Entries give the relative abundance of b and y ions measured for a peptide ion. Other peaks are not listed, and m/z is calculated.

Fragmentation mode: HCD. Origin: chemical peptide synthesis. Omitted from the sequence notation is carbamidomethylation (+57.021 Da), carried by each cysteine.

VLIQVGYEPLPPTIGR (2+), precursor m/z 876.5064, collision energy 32
175.119 30 <y1>
213.160 400 <b2>
232.140 90 <y2>
326.244 130 <b3>
345.224 40 <y3>
446.272 10 <y4>
454.302 190 <b4>
543.325 70 <y5>
553.371 70 <b5>
610.392 30 <b6>
640.378 620 <y6>
753.462 30 <y7>
773.456 20 <b7>
850.515 1000 <y8>
902.498 20 <b8>
979.557 260 <y9>
1142.620 210 <y10>
1199.642 950 <y11>
1298.710 360 <y12>
1426.769 120 <y13>
1539.853 30 <y14>

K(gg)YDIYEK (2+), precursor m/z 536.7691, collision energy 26
147.113 480 <y1>
276.155 310 <y2>
406.208 210 <b2>
439.219 470 <y3>
521.235 220 <b3>
552.303 310 <y4>
634.320 250 <b4>
667.330 1000 <y5>
797.383 270 <b5>
830.393 600 <y6>
926.425 310 <b6>

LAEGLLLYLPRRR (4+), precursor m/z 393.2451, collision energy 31
175.119 340 <y1>
185.128 170 <b2>
287.512 10 <y6+++>
292.691 70 <y4++>
325.207 20 <y7+++>
331.220 20 <y2>
349.233 120 <y5++>
371.193 120 <b4>
430.764 870 <y6++>
465.954 20 <b12+++>
484.277 60 <b5>
487.306 1000 <y7++>
543.848 540 <y8++>
597.361 10 <b6>
600.390 80 <y9++>
628.901 540 <y10++>
693.422 90 <y11++>

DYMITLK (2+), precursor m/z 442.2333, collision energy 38
147.113 1000 <y1>
260.197 740 <y2>
279.098 360 <b2>
361.245 960 <y3>
410.138 20 <b3>
474.329 520 <y4>
605.369 610 <y5>
768.432 10 <y6>

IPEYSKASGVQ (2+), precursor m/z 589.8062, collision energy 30
147.076 250 <y1>
211.144 70 <b2>
246.145 20 <y2>
340.187 40 <b3>
461.235 20 <y5>
516.772 10 <b10++>
533.264 1000 <y10++>
676.362 100 <y7>
839.426 190 <y8>
968.468 180 <y9>
1032.536 50 <b10>
1065.521 80 <y10>

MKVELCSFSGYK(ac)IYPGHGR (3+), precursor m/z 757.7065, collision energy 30
175.119 50 <y1>
232.140 50 <y2>
260.143 90 <b2>
262.140 210 <y5++>
343.672 100 <y6++>
359.211 40 <b3>
426.221 100 <y4>
485.267 30 <y8++>
523.274 1000 <y5>
601.338 40 <b5>
686.337 720 <y6>
736.849 50 <b12++>
755.875 40 <y13++>
799.421 510 <y7>
892.433 40 <y15++>
956.954 30 <y16++>
969.526 170 <y8>
1006.488 80 <y17++>
1189.611 90 <y10>
1276.643 40 <y11>
1302.586 120 <b11>
1472.691 90 <b12>

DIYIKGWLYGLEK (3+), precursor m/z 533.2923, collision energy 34
147.113 320 <y1>
229.118 480 <b2>
276.155 220 <y2>
305.166 70 <y5++>
389.239 90 <y3>
392.182 120 <b3>
446.261 460 <y4>
505.266 30 <b4>
547.306 1000 <y9++>
603.848 190 <y10++>
609.324 460 <y5>
633.361 10 <b5>
685.379 680 <y11++>
690.382 60 <b6>
722.408 190 <y6>
876.461 40 <b7>
908.488 100 <y7>
965.509 520 <y8>
989.545 10 <b8>
1093.604 300 <y9>
1206.688 10 <y10>

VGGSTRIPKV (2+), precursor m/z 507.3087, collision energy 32
118.086 90 <y1>
157.097 240 <b2>
214.119 70 <b3>
246.181 70 <y2>
301.151 20 <b4>
336.195 30 <b7++>
343.234 210 <y3>
384.722 40 <b8++>
400.753 20 <y7++>
402.198 20 <b5>
429.264 70 <y8++>
448.769 100 <b9++>
456.318 20 <y4>
457.775 600 <y9++>
558.299 200 <b6>
612.419 20 <y5>
671.383 350 <b7>
713.467 100 <y6>
800.499 90 <y7>
857.520 320 <y8>
896.531 100 <b9>
914.542 1000 <y9>

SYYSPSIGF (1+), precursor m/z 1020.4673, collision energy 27
166.086 10 <y1>
223.108 100 <y2>
251.103 170 <b2>
336.192 100 <y3>
414.166 150 <b3>
423.224 30 <y4>
501.198 180 <b4>
520.277 1000 <y5>
598.251 40 <b5>
607.309 210 <y6>
685.283 70 <b6>
770.372 70 <y7>
798.367 70 <b7>
855.388 20 <b8>

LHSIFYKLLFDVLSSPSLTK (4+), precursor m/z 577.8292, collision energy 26
147.113 20 <y1>
248.160 40 <y2>
251.150 210 <b2>
273.168 120 <y5++>
316.684 40 <y6++>
338.182 40 <b3>
360.200 20 <y7++>
361.245 10 <y3>
416.742 40 <y8++>
448.277 40 <y4>
451.266 30 <b4>
459.924 20 <b11+++>
501.792 30 <b8++>
545.329 400 <y5>
558.334 80 <b9++>
559.652 30 <b14+++>
598.335 60 <b5>
631.868 60 <b10++>
632.361 300 <y6>
689.382 760 <b11++>
719.393 1000 <y7>
721.401 80 <b19+++>
732.409 30 <y19+++>
738.916 560 <b12++>
761.398 90 <b6>
795.458 50 <b13++>
832.477 160 <y8>
889.493 20 <b7>
1002.577 10 <b8>
1115.661 10 <b9>

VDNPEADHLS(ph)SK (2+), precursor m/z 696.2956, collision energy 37
147.113 360 <y1>
215.103 1000 <b2>
234.145 120 <y2>
329.146 340 <b3>
514.227 150 <y4>
532.226 150 <y9++>
651.286 100 <y5>
1063.446 150 <y9>
1177.489 80 <y10>

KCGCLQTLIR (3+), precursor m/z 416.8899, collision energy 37
175.119 970 <y1>
201.147 10 <y3++>
253.596 20 <b4++>
288.203 540 <y2>
289.133 130 <b2>
346.154 90 <b3>
401.287 420 <y3>
502.335 1000 <y4>
506.185 510 <b4>
619.269 120 <b5>
630.393 220 <y5>
743.477 10 <y6>
747.328 10 <b6>